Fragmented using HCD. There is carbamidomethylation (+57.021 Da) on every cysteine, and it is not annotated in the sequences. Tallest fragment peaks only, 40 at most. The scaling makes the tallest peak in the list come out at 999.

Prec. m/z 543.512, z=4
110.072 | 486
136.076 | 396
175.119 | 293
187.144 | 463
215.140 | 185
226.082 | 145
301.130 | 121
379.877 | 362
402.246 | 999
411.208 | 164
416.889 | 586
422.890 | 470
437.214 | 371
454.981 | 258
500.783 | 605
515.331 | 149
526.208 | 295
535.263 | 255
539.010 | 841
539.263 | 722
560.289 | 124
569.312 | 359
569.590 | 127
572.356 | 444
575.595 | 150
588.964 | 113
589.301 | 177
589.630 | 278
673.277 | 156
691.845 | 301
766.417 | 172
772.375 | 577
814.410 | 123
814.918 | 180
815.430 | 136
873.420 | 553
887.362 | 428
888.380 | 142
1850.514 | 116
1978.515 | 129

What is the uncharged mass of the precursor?
It comes to 2170.019 Da, via (m/z − 1.00728) × 4.

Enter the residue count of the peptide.
It has 18 residues.

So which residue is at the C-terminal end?
Residue: arginine (R).

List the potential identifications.
ENYHFVDEHGKDQGINIR, confident, 99%

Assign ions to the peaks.
- y1+, 175.12
- y3+, 402.25
- y4+, 515.33
- y5+, 572.36
- y7+, 815.43
- y9++, 500.78
- y10++, 569.31
- y10+++, 379.88
- y11+++, 422.89
- y14++, 814.41
- y15+++, 588.96
- b2-H2O+, 226.08
- b4-H2O+, 526.21
- b5-H2O+, 673.28
- b7-H2O+, 887.36
- precursor-H2O++++, 539.01
- precursor-NH3++++, 539.26
- YH internal, 301.13
- immonium H, 110.07
- immonium Y, 136.08
- y15+++ iso1, 589.30
- y15+++ iso2, 589.63
- y14++ iso1, 814.92

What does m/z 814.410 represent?
What appears at m/z 814.410 is y14++, namely the last 14 residues (FVDEHGKDQGINIR), charge 2+.

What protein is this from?
Clathrin interactor 1 (CLINT1, Q14677), residues 112 to 129.

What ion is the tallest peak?
mz=402.246; ion=y3+; description=the last 3 residues (NIR), charge 1+